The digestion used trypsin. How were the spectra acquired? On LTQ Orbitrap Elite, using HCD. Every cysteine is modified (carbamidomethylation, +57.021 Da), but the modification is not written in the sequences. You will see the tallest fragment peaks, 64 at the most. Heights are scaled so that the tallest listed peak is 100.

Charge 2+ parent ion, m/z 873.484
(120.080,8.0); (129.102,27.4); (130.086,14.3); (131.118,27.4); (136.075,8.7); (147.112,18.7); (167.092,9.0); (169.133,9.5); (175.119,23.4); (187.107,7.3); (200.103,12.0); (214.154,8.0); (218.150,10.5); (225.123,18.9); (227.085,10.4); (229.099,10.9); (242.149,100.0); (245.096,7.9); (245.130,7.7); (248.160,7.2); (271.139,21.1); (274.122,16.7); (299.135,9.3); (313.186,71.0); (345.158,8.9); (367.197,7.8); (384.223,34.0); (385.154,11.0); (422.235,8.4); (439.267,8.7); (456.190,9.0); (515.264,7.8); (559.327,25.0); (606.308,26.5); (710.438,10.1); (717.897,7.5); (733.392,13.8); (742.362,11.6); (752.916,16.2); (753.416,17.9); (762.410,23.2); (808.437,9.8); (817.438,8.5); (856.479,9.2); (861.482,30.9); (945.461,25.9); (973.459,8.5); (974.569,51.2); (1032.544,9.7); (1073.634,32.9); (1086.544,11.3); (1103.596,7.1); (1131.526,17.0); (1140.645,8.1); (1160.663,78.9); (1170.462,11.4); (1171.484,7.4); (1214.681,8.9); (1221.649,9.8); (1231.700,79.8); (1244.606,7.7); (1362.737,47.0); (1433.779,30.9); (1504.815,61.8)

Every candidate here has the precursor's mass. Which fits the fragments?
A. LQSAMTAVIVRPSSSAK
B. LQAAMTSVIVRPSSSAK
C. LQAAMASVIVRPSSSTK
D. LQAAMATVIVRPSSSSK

Which one? C, LQAAMASVIVRPSSSTK.

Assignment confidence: 99%
What each peak is:
y1-H2O	129.10
y1-NH3	130.09
y1	147.11
internal SV	187.11
internal QA	200.10
a2	214.15
b2-NH3	225.12
b2	242.15
y2	248.16
internal QAA	271.14
internal AAM	274.12
b3	313.19
internal AAMA	345.16
b4-NH3	367.20
b4	384.22
y8-H2O^2+	422.24
b5	515.26
y6	606.31
y15^2+	752.92
y15^2+ 13C	753.42
y7	762.41
y16-NH3^2+	808.44
y8	861.48
y9	974.57
y10	1073.63
b11	1140.65
y11	1160.66
y12-NH3	1214.68
y12	1231.70
y13	1362.74
y14	1433.78
y15	1504.82